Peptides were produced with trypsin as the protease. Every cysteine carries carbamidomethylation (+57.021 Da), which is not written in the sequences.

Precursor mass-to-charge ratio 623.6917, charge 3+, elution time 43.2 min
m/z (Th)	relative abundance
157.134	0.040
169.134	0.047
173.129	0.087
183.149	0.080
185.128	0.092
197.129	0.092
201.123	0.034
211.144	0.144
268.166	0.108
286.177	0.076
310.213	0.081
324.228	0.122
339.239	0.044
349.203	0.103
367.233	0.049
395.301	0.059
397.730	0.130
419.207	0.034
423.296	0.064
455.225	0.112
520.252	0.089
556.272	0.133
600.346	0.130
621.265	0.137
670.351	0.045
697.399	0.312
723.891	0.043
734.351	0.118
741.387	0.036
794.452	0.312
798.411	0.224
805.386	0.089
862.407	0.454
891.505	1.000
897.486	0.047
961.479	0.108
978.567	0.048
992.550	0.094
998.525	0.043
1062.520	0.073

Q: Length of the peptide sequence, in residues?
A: 17 residues long.

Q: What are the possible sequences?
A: VPLLPDNKTPPPPTVQR
Estimated probability: 99%

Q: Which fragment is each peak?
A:
169.134	a2
173.129	TV-CO internal
183.149	PL-CO internal
197.129	b2
201.123	TV internal
211.144	PL internal
310.213	b3
324.228	PLL internal
349.203	y6(2+)
395.301	a4
397.730	y7(2+)
423.296	b4
455.225	PDNK internal
556.272	PDNKT internal
600.346	y5
697.399	y6
723.891	y13(2+)
794.452	y7
891.505	y8
978.567	b9
992.550	y9
Likely co-fragmented peptide: IATVGALSDM(ox)PR (2+), giving b2 185.128, b3 286.177, y3 419.207, y5 621.265, y6 734.351, y7 805.386, y8 862.407, y9 961.479, y10 1062.520